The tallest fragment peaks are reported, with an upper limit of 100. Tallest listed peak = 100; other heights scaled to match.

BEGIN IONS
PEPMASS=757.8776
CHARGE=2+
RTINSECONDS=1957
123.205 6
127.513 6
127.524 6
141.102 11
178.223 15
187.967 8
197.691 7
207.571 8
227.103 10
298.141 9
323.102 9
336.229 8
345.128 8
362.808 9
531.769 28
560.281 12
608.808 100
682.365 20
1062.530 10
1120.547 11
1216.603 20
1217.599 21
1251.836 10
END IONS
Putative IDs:
  APEPGPPADGGPGAPAR at M+1, 90%
PTMs: none
Monoisotopic mass: 1512.7321 Da
Bond coverage: 4 of 16
Precursor neutral mass: 1513.741 Da (M+1 peak)
Residues whose order the peaks leave open: A1-E3, P6-D9, G10-R17
Matched peaks:
- 141.102: a2
- 227.103: internal PE
- 298.141: b3
- 531.769: y12^2
- 560.281: y13^2
- 608.808: y14^2
- 682.365: y8
- 1062.530: y12
- 1216.603: y14
- 1217.599: y14 13C

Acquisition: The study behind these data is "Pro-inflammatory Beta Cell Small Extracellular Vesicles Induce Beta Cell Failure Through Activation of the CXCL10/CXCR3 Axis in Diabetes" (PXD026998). This one is from Mus musculus. Recorded for this sample: strain: MIN6; material: small extracellular vesicles from beta cells; treatment: pro-inflammatory cytokines. Peptides were produced with trypsin as the protease. The fragmentation method was HCD, and the measurements were made on Orbitrap Fusion Lumos.